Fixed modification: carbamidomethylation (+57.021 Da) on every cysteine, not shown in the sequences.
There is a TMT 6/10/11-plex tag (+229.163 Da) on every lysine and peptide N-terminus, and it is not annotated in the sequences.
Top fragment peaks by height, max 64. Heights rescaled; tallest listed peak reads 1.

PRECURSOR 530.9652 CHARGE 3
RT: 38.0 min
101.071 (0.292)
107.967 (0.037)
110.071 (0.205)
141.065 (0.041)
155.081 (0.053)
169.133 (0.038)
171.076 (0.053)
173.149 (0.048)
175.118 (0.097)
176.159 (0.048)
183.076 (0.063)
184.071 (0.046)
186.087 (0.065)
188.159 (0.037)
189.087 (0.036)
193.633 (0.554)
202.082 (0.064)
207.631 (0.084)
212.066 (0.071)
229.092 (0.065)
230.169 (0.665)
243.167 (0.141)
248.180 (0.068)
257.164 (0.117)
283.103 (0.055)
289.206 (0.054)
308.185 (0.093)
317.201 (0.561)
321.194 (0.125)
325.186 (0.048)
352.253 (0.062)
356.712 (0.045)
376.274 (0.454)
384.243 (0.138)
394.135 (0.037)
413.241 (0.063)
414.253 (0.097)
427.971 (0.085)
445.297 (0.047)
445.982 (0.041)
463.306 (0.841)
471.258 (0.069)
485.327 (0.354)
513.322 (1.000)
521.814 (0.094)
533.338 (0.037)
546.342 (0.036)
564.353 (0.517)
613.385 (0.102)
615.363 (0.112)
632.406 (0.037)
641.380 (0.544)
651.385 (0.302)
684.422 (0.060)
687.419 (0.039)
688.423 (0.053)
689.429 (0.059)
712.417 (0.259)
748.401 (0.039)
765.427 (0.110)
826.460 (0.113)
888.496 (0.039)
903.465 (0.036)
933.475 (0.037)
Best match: SPVQANNSTSK
Match confidence: almost certain
Modifications: only the fixed ones
Molecular formula: C61[13C]8H117N17[15N]2O23
Monoisotopic mass: 1589.8779 Da
Matched intensity: 69%
Backbone bonds with an ion: 10 of 10
Stretches of unproven order: none
What each peak is: 376.27 (y1), 463.31 (y2), 564.35 (y3), 651.39 (y4), 765.43 (y5), 317.20 (b1), 414.25 (b2), 513.32 (b3), 641.38 (b4), 712.42 (b5), 826.46 (b6), 445.30 (y2-H2O), 546.34 (y3-H2O), 748.40 (y5-NH3), 933.48 (y7-NH3), 289.21 (a1), 485.33 (a3), 613.39 (a4), 684.42 (a5), 171.08 (int ST-H2O), 184.07 (int NS-H2O), 186.09 (int AN), 189.09 (int ST), 202.08 (int NS), 229.09 (int NN), 325.19 (int PVQ), 101.07 (imm(Q)), 230.17 (intact tag)

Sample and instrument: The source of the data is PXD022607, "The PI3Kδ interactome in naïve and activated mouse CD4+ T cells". Origin (species): Mus musculus. Sample details: material: CD4+ T cell blasts; extract: streptavidin affinity purification; mixed: p110δ-AviTag vs control pull-down, unstimulated vs TCR-stimulated. Peptides were produced with trypsin as the protease. Fragmentation: HCD; instrument: Q Exactive Plus.